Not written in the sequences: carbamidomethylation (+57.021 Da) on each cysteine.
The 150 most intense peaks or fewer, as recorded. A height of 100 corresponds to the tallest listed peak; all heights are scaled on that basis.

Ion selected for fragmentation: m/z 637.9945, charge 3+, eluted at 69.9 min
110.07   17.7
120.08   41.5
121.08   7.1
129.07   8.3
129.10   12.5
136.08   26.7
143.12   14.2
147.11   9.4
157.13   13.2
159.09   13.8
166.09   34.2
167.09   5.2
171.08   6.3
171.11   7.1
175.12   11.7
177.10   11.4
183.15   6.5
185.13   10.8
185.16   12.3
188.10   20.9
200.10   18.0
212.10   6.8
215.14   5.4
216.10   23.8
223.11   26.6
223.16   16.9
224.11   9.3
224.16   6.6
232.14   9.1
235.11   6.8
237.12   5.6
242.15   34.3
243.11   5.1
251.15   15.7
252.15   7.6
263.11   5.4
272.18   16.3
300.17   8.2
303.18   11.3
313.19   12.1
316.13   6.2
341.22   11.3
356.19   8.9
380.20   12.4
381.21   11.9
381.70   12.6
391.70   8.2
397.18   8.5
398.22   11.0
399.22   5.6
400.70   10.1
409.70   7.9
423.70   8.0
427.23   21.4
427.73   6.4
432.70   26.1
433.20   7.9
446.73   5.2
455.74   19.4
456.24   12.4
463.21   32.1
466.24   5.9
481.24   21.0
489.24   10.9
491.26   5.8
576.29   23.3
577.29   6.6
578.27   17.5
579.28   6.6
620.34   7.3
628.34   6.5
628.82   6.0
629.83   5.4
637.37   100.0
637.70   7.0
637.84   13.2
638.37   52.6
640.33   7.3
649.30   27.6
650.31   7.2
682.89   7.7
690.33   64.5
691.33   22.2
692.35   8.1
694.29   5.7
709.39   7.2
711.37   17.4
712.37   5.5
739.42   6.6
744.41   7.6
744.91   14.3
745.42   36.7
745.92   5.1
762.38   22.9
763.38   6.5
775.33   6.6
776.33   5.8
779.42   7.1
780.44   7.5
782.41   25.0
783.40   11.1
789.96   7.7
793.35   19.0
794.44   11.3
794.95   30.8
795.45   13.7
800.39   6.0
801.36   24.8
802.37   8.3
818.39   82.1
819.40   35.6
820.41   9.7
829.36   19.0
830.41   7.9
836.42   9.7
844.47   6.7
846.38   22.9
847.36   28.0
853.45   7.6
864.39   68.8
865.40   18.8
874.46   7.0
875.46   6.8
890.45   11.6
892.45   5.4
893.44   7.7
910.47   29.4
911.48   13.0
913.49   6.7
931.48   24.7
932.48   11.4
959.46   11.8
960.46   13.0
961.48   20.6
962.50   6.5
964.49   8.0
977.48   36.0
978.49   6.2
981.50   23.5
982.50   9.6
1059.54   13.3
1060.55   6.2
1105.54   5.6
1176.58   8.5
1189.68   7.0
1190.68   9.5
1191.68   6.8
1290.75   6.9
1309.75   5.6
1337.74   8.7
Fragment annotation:
m/z 175.12: y1
m/z 200.10: internal AAG
m/z 212.10: b2
m/z 232.14: y2
m/z 242.15: internal GAI
m/z 303.18: y3
m/z 313.19: internal AIQ
m/z 356.19: internal IQN
m/z 409.70: y7²⁺
m/z 463.21: y4
m/z 466.24: y8²⁺
m/z 576.29: y5
m/z 577.29: y5 M+1
m/z 640.33: b6
m/z 690.33: y6
m/z 691.33: y6 M+1
m/z 692.35: y14-H2O²⁺
m/z 711.37: b7
m/z 712.37: b7 M+1
m/z 782.41: b8
m/z 783.40: b8 M+1
m/z 801.36: y7-NH3
m/z 802.37: y7-NH3 M+1
m/z 818.39: y7
m/z 819.40: y7 M+1
m/z 820.41: y7 M+2
m/z 836.42: b9-NH3
m/z 853.45: b9
m/z 892.45: b10-H2O
m/z 893.44: b10-NH3
m/z 910.47: b10
m/z 911.48: b10 M+1
m/z 931.48: y8
m/z 932.48: y8 M+1
m/z 964.49: b11-NH3
m/z 981.50: b11
m/z 982.50: b11 M+1
m/z 1059.54: y10
m/z 1060.55: y10 M+1
Best hit: NPSVLEAAAGAIQNLCAGR
Estimated probability: 99%
Theoretical neutral mass: 1910.9632 Da
Mass error: -0.8 ppm
Explained intensity: 31%
Cleavages seen: 14 of 18
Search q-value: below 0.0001
Precursor neutral mass: 1910.962 Da

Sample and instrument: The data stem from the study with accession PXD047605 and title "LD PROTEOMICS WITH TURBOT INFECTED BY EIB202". The sample is from Scophthalmus maximus. Experimental condition: material: liver lipid droplets; time: 48 hours post-injection; treatment: PBS injection (control). The proteins underwent trypsin digestion. Setup: Q Exactive HF, HCD.